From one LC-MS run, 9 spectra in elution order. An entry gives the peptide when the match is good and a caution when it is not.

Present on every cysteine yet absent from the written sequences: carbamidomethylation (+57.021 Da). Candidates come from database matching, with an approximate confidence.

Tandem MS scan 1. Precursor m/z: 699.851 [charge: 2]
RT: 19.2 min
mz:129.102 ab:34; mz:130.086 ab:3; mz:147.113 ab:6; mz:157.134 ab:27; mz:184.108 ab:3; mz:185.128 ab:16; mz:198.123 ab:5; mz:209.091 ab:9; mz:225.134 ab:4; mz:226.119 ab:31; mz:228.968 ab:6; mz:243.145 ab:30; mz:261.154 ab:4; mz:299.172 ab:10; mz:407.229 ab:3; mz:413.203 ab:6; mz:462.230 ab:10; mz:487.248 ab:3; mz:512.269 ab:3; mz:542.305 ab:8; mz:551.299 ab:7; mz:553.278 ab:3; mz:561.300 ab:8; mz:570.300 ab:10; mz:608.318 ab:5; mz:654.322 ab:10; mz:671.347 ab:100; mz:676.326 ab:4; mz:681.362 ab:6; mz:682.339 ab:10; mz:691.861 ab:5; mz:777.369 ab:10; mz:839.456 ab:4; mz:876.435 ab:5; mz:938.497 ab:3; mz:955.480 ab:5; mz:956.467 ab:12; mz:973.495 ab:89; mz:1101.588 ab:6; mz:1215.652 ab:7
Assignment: not identified

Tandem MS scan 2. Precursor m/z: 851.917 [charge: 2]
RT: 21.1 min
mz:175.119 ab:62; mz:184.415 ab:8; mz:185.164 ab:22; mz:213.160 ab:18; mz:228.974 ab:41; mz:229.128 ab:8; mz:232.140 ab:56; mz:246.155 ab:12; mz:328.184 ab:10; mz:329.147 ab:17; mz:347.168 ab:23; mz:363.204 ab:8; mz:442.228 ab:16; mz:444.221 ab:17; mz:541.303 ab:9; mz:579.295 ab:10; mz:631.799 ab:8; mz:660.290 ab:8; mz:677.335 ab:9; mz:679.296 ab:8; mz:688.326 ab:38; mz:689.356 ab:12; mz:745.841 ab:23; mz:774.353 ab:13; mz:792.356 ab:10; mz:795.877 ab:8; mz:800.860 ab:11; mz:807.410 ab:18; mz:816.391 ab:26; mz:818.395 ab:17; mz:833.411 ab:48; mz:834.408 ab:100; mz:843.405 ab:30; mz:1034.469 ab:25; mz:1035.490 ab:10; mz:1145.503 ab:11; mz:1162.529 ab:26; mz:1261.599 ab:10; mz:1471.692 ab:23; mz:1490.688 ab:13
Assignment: LVDNVQSEEGEK[Methyl]EGR
Conf.: 0.55
Next best: LVDNVQSEEGEKE[Methyl]GR, 0.15; LVDNVQSEEGE[Methyl]KEGR, 0.15
Too few site-determining ions to place the modification firmly.
What each peak is (top candidate):
- 175.119: y1
- 232.140: y2
- 689.356: y6
- 818.395: y7
- 1034.469: y9
- 1162.529: y10
- 1261.599: y11
- 688.326: y12^2
- 1490.688: y13
- 745.841: y13^2
- 213.160: b2
- 328.184: b3
- 442.228: b4
- 541.303: b5
- 1471.692: b13
- 1145.503: y10-NH3
- 185.164: a2
- 843.405: prec-NH3^2
- 329.147: internal-VDN

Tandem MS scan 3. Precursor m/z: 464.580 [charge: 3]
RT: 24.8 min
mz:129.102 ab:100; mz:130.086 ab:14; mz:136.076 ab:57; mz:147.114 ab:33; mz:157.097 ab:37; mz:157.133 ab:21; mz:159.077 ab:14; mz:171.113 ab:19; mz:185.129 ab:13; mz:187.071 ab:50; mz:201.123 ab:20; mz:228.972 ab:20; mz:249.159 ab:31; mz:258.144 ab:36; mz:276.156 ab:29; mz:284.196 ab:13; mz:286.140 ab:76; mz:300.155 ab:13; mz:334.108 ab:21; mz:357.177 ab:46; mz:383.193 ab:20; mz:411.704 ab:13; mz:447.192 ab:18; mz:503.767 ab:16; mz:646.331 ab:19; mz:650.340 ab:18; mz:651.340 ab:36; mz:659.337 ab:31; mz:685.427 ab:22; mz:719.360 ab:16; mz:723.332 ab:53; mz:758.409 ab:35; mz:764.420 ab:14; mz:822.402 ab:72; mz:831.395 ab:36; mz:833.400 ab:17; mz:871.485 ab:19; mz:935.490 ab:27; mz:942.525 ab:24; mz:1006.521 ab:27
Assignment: VGEVAIVGM[Oxidation]KDEK via the M+1 peak
Conf.: 0.99
Next best: -
Calculated monoisotopic mass: 1389.7174 Da
What each peak is:
- 147.114: y1
- 276.156: y2
- 723.332: y6
- 822.402: y7
- 411.704: y7^2
- 935.490: y8
- 1006.521: y9
- 503.767: y9^2
- 646.331: y12^2
- 157.097: b2
- 286.140: b3
- 130.086: y1-NH3
- 659.337: y6-CH4SO
- 758.409: y7-CH4SO
- 871.485: y8-CH4SO
- 942.525: y9-CH4SO
- 129.102: a2
- 258.144: a3
- 157.133: internal-AI-CO
- 159.077: internal-GE-CO
- 171.113: internal-VA
- 185.129: internal-AI
- 187.071: internal-GE
- 284.196: internal-VAI
- 300.155: internal-EVA
- 357.177: internal-GEVA

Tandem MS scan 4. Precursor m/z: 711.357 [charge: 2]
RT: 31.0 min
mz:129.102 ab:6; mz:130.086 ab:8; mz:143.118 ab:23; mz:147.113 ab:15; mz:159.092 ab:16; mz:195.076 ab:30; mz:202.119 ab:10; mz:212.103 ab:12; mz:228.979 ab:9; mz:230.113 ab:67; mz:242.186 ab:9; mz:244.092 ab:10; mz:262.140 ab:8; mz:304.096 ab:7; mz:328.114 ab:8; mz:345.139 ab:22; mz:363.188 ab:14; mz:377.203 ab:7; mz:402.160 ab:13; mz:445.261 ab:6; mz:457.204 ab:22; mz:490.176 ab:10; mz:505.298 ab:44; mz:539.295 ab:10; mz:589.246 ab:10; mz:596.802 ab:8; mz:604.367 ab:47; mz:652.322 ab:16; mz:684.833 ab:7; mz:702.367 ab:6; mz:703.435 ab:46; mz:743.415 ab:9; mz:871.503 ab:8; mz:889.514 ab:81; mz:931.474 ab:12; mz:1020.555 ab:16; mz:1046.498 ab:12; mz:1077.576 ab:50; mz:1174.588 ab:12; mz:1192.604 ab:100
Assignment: TQDGMWVVK[Methyl]TDK
Conf.: 0.85
Next best: -
Calculated monoisotopic mass: 1420.7021 Da
What each peak is:
- 147.113: y1
- 262.140: y2
- 363.188: y3
- 505.298: y4
- 604.367: y5
- 703.435: y6
- 889.514: y7
- 445.261: y7^2
- 1020.555: y8
- 1077.576: y9
- 539.295: y9^2
- 1192.604: y10
- 596.802: y10^2
- 230.113: b2
- 345.139: b3
- 402.160: b4
- 129.102: y1-H2O
- 130.086: y1-NH3
- 871.503: y7-H2O
- 1174.588: y10-H2O
- 652.322: y11-NH3^2
- 212.103: b2-H2O
- 328.114: b3-NH3
- 202.119: a2
- 242.186: internal-VK[Methyl]
- 244.092: internal-QD
- 304.096: internal-DGM
- 490.176: internal-DGMW
- 159.092: Imm-W

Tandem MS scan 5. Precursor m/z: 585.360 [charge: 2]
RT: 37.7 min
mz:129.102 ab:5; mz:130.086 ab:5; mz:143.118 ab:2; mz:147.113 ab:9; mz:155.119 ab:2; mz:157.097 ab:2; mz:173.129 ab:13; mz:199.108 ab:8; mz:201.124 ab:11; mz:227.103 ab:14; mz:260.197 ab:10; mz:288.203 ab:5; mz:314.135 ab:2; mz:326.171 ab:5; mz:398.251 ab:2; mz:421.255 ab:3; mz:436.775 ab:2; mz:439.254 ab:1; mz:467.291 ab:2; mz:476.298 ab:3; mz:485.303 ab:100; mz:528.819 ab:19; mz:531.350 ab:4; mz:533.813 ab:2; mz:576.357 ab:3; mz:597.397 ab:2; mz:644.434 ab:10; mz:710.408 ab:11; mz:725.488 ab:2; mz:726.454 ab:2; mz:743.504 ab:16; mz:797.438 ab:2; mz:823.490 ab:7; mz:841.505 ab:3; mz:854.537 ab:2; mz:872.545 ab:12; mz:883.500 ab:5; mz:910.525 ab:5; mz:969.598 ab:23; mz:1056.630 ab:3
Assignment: LSPEVLK[Methyl]ELK
Conf.: 0.65
Next best: LSPEVLKE[Methyl]LK, 0.20
Too few site-determining ions to place the modification firmly.
What each peak is (top candidate):
- 147.113: y1
- 260.197: y2
- 531.350: y4
- 644.434: y5
- 743.504: y6
- 872.545: y7
- 436.775: y7^2
- 969.598: y8
- 485.303: y8^2
- 1056.630: y9
- 528.819: y9^2
- 201.124: b2
- 910.525: b8
- 129.102: y1-H2O
- 130.086: y1-NH3
- 725.488: y6-H2O
- 854.537: y7-H2O
- 476.298: y8-H2O^2
- 173.129: a2
- 576.357: prec-H2O^2
- 199.108: internal-PE-CO
- 227.103: internal-PE
- 314.135: internal-SPE
- 326.171: internal-PEV
- 439.254: internal-PEVL
- 710.408: internal-PEVLK[Methyl]E

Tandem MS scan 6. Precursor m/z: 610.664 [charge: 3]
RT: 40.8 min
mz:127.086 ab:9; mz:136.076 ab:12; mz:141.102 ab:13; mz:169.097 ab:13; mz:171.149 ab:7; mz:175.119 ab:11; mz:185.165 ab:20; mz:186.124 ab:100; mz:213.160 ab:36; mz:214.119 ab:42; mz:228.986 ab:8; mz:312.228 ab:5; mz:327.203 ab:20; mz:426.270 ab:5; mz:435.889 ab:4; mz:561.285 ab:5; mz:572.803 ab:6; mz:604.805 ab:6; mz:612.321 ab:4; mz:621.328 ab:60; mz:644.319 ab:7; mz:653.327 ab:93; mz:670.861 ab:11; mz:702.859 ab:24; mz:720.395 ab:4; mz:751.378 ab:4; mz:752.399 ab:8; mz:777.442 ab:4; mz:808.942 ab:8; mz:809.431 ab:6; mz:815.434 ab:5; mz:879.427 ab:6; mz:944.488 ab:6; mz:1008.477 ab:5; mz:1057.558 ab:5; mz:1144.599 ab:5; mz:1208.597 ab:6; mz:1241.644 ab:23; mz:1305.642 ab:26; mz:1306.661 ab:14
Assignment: NVLVVPSLEQM[Oxidation]ESAK[Methyl]R
Conf.: 0.60
Next best: NVLVVPSLEQM[Oxidation]E[Methyl]SAKR, 0.25
Too few site-determining ions to place the modification firmly.
What each peak is (top candidate):
- 175.119: y1
- 751.378: y6
- 879.427: y7
- 1008.477: y8
- 561.285: y9^2
- 1208.597: y10
- 604.805: y10^2
- 1305.642: y11
- 653.327: y11^2
- 702.859: y12^2
- 752.399: y13^2
- 808.942: y14^2
- 214.119: b2
- 327.203: b3
- 426.270: b4
- 815.434: y7-CH4SO
- 1057.558: y9-CH4SO
- 1144.599: y10-CH4SO
- 572.803: y10-CH4SO^2
- 1241.644: y11-CH4SO
- 621.328: y11-CH4SO^2
- 644.319: y11-H2O^2
- 670.861: y12-CH4SO^2
- 720.395: y13-CH4SO^2
- 186.124: a2
- 185.165: internal-VL-CO
- 213.160: internal-VL
- 312.228: internal-VLV

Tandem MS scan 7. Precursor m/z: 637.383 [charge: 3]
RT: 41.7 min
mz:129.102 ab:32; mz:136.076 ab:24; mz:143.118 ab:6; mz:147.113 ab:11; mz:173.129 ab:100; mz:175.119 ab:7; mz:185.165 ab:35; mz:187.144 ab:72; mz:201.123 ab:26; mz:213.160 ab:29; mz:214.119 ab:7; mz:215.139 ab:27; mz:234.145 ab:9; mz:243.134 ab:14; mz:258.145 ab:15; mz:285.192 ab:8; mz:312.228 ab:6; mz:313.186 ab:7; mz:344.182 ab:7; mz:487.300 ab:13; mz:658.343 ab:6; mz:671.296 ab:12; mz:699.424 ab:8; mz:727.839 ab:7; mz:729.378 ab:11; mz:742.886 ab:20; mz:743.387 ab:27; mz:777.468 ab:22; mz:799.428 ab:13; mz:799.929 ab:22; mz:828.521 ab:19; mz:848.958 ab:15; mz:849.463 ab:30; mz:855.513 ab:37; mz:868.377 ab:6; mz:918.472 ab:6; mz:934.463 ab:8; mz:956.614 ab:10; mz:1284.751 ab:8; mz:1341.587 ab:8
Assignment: TVGVGVINDVKPSK[Methyl]IEIK
Conf.: 0.30
Next best: TVGVGVINDVKPSKIE[Methyl]IK, 0.10
Too few site-determining ions to place the modification firmly.
What each peak is (top candidate):
- 147.113: y1
- 828.521: y7
- 956.614: y8
- 1284.751: y11
- 699.424: y12^2
- 777.468: y14^2
- 855.513: y16^2
- 201.123: b2
- 258.145: b3
- 129.102: y1-H2O
- 173.129: a2
- 214.119: internal-GVG
- 313.186: internal-KPS

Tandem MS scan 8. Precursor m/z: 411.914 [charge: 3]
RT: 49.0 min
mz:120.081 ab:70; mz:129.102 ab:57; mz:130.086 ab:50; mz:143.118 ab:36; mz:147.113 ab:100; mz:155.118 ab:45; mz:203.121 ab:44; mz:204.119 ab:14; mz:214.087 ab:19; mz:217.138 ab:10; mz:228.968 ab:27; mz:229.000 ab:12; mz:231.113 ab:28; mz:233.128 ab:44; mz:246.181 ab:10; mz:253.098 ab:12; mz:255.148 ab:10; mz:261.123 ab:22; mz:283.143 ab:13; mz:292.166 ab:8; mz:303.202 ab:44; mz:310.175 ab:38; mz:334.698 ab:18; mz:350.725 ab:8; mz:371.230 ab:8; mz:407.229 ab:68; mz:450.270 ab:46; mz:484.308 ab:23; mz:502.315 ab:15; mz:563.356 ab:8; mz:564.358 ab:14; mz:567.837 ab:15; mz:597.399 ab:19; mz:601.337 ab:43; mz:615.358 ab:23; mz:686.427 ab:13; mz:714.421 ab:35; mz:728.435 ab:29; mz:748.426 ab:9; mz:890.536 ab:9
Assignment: VMIK[Methyl]DLLPYK
Conf.: 0.85
Next best: -
Calculated monoisotopic mass: 1232.7203 Da
What each peak is:
- 147.113: y1
- 310.175: y2
- 407.229: y3
- 204.119: y3^2
- 748.426: y6
- 890.536: y7
- 502.315: y8^2
- 567.837: y9^2
- 231.113: b2
- 601.337: b5
- 714.421: b6
- 129.102: y1-H2O
- 130.086: y1-NH3
- 292.166: b5-H2O^2
- 203.121: a2
- 686.427: a6
- 233.128: internal-PY-CO
- 261.123: internal-PY
- 371.230: internal-IK[Methyl]D

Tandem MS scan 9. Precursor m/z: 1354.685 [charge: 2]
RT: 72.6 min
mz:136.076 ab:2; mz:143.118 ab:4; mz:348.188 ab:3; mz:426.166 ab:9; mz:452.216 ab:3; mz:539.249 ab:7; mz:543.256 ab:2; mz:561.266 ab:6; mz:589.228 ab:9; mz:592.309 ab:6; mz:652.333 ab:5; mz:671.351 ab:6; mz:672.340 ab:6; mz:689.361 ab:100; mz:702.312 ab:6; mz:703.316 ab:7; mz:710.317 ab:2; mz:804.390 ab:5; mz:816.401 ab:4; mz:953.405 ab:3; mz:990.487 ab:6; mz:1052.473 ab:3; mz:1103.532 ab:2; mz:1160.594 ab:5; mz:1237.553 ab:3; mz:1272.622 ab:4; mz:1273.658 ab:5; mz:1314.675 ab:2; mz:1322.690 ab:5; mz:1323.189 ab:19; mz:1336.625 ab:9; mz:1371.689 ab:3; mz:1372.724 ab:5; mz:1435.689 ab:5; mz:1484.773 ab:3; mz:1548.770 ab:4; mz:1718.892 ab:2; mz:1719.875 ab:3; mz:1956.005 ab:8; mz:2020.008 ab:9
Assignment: DSM[Oxidation]AK[Methyl]FNEVNAVVLGISVDPPFSNK
Conf.: 0.45
Next best: D[Methyl]SM[Oxidation]AKFNEVNAVVLGISVDPPFSNK, 0.25; DSM[Oxidation]AK[Methyl]FNEVNAVVIGISVDPPFSNK, 0.15
What each peak is (top candidate):
- 348.188: y3
- 592.309: y5
- 689.361: y6
- 804.390: y7
- 990.487: y9
- 1160.594: y11
- 710.317: b6
- 953.405: b8
- 1052.473: b9
- 1237.553: b11
- 1336.625: b12
- 1435.689: b13
- 1548.770: b14
- 1718.892: b16
- 2020.008: b19
- 671.351: y6-H2O
- 672.340: y6-NH3
- 1371.689: b13-CH4SO
- 1484.773: b14-CH4SO
- 1956.005: b19-CH4SO
- 1272.622: b24-H2O^2
- 1322.690: prec-CH4SO^2
- 543.256: internal-PPFSN

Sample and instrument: Experimental condition: organism: Metallosphaera javensis; material: whole cells; treatment: none (host monoculture). Digestion: trypsin. Spectra from Orbitrap Exploris 480, fragmentation method HCD.